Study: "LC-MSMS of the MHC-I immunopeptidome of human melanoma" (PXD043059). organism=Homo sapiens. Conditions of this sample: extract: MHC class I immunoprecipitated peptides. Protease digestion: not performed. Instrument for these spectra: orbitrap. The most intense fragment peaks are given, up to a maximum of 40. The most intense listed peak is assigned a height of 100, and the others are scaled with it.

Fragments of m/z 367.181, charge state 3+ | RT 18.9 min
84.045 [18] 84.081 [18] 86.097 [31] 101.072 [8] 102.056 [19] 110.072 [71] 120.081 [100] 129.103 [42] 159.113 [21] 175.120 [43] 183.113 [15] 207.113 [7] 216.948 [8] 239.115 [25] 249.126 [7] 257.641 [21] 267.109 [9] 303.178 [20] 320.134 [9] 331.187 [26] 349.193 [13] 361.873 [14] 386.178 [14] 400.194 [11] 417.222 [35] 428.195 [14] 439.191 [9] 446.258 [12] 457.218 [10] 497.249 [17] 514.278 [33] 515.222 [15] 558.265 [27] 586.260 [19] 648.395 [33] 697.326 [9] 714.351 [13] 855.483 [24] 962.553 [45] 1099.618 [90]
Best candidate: FTHEAPNQR (prob. 0.99)
PTMs: none
Calculated monoisotopic mass: 1098.5207 Da
Share of listed intensity explained: 56%
Backbone bonds with an ion: 7 of 8
Protein: tRNA (34-2'-O)-methyltransferase regulator WDR6 (WDR6, Q9NNW5)
Protein positions: 919-927
Order taken from the database: F1-T2
Fragment assignments: 120.081 -> imm F; 110.072 -> imm H; 175.120 -> y1; 417.222 -> y3; 514.278 -> y4; 558.265 -> a5; 239.115 -> internal-TH; 257.641 -> y4 2+; 303.178 -> y2; 102.056 -> imm E; 586.260 -> b5; 84.045 -> imm E-H2O; 497.249 -> y4-NH3; 515.222 -> b4; 386.178 -> b3; 714.351 -> y6; 400.194 -> y3-NH3; 697.326 -> y6-NH3; 267.109 -> internal-HE; 439.191 -> internal-THEA; 101.072 -> imm Q; 249.126 -> b2